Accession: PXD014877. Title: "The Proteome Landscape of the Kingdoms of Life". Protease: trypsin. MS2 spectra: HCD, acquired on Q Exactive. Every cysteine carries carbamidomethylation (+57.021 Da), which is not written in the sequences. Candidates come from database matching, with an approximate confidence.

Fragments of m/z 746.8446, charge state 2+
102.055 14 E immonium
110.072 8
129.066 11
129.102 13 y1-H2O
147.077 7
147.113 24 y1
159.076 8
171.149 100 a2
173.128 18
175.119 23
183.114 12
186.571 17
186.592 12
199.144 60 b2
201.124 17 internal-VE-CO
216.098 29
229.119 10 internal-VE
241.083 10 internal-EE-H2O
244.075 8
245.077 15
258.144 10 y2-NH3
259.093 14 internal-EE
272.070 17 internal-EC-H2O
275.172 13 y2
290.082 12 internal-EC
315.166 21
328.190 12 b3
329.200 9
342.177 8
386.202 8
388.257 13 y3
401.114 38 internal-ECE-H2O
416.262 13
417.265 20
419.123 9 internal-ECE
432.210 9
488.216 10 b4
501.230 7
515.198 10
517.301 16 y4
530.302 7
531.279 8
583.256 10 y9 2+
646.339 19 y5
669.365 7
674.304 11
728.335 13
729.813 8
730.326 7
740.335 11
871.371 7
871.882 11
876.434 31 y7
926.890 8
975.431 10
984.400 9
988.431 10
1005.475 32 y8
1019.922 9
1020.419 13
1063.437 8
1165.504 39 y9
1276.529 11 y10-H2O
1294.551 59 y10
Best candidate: VVECEETEELQK
Probability correct: 99%
Formula: C61H101N15O26S; Calculated mass: 1491.6763 Da; Precursor mass error: -1.1 ppm; Backbone bonds with an ion: 9 of 11; From protein: HEAT repeat-containing protein 1 (HEATR1, A0A8V0Y8Z0)